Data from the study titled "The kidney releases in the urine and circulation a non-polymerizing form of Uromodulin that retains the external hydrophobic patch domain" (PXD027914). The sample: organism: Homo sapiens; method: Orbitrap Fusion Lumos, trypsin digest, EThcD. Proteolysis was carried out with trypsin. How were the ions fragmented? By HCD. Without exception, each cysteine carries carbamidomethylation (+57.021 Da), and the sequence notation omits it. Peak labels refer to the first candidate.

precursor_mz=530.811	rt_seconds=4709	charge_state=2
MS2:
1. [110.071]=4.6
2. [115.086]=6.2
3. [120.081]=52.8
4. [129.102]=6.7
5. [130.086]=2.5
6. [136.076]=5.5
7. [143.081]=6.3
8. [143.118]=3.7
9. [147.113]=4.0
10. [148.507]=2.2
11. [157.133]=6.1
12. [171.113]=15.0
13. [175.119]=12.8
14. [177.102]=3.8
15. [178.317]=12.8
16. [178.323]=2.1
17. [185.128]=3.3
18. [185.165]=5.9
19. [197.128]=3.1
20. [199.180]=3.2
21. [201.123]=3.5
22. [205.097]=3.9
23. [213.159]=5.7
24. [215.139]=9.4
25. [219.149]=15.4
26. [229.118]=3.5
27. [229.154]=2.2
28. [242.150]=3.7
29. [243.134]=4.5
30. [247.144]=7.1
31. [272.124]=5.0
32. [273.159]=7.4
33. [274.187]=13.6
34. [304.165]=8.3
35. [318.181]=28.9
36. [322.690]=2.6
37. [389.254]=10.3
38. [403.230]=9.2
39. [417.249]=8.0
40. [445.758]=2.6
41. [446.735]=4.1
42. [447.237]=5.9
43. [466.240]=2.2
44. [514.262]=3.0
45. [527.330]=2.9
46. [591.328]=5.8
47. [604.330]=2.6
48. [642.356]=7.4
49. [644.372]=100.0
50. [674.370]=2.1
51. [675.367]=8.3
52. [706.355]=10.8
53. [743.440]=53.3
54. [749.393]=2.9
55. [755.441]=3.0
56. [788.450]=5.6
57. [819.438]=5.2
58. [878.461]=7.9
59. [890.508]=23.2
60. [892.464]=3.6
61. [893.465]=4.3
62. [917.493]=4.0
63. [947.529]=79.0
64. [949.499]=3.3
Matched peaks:
y1 +R	175.12
y2 +V	274.19
y3 +E	403.23
y5 +LQ	644.37
y5 2+	322.69
y6 +V	743.44
y7 +F	890.51
y7 2+	445.76
y8 +G	947.53
b2 +IG	171.11
b3 +F	318.18
b4 +V	417.25
y4-NH3	514.26
a2	143.12
a4	389.25
int(GF-CO)	177.10
int(VL-CO)	185.17
int(EV-CO)	201.12
int(GF)	205.10
int(VL)	213.16
int(FV-CO)	219.15
int(EV)	229.12
int(LQ)	242.15
int(FV)	247.14
int(GFV)	304.17
imm. F	120.08
Likeliest peptide: IGFVLQEVR (very high)
Modified residues: none
Theoretical neutral mass: 1059.6077 Da
Intensity explained: 72%
Bond coverage: 7 of 8
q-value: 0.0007
Measured neutral mass: 1059.607 Da
Order not shown by the fragments: L5-Q6